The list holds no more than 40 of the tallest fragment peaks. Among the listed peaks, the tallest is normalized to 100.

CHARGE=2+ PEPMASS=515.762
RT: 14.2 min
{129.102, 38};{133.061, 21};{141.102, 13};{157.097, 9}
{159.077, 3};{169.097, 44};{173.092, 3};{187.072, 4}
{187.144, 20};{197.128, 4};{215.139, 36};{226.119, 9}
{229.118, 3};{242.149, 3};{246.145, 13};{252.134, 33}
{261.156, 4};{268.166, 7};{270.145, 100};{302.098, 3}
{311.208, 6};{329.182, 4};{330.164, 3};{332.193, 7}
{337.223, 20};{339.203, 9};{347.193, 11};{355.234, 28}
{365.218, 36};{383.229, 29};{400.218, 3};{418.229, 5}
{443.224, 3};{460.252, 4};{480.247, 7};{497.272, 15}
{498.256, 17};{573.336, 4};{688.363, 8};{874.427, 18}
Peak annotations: a2 at 129.102, b2 at 157.097, y3 at 261.156, y4 at 332.193, y5-NH3 at 443.224, y5 at 460.252, y6 at 573.336, y7 at 688.363, y9 at 874.427
First choice: GVGEDIQAGGK (confident, 99%)
Mods: none; Backbone bonds with an ion: 6 of 10; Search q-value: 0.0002; Measured neutral mass: 1029.509 Da; Residues whose order the peaks leave open: G1-V2, G3-E4, G9-K11

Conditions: The digesting enzyme was trypsin. The measurements used Q Exactive as the mass spectrometer and HCD for fragmentation.